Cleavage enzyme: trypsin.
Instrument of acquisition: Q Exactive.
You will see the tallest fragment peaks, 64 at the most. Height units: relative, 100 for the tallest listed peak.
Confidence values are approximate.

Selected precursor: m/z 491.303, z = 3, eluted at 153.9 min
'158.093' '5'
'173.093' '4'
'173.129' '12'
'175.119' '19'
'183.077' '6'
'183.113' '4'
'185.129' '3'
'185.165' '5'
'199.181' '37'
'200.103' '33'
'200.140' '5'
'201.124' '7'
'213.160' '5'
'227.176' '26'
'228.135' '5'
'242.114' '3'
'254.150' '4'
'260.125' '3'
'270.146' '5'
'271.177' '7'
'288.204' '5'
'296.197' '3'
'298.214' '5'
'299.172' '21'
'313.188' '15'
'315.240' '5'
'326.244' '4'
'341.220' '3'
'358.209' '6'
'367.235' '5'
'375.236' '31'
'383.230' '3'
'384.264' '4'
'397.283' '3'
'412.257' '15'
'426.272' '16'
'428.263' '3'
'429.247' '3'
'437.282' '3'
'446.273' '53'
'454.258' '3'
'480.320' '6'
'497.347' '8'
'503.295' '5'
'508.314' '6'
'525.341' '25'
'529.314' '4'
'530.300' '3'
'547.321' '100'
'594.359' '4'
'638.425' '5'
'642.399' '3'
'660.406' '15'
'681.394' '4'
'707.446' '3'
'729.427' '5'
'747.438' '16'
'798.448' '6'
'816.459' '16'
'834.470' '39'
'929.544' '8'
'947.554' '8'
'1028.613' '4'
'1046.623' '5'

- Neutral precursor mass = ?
  The expression (m/z − 1.00728) × 3 evaluates to 1470.887 Da.

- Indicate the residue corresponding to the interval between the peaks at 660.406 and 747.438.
  The interval measures 87.032 and matches serine (S), residue mass 87.032.

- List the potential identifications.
  LIAQVISSITASLR
Posterior probability: 90%

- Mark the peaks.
  y1 (175.119), y2 (288.204), y3 (375.236), y4 (446.273), y5 (547.321), y6 (660.406), y7 (747.438), y8 (834.470), y9 (947.554), y10 (1046.623), b2 (227.176), b3 (298.214), b4 (426.272), b5 (525.341), b6 (638.425), y1-NH3 (158.093), y2-NH3 (271.177), y3-NH3 (358.209), y4-H2O (428.263), y4-NH3 (429.247), y5-H2O (529.314), y5-NH3 (530.300), y6-H2O (642.399), y7-H2O (729.427), y8-H2O (816.459), y9-H2O (929.544), y10-H2O (1028.613), b5-NH3 (508.314), b7-H2O (707.446), a2 (199.181), a5 (497.347), internal-TA (173.093), internal-IS-CO (173.129), internal-IS-H2O (183.113), internal-IA (185.129), internal-VI-CO (185.165), internal-AQ (200.103), internal-QV-CO (200.140), internal-IS (201.124), internal-VI (213.160), internal-QV (228.135), internal-TAS-H2O (242.114), internal-TAS (260.125), internal-AQV (299.172), internal-IAQ (313.188), internal-QVI (341.220), internal-IAQV (412.257)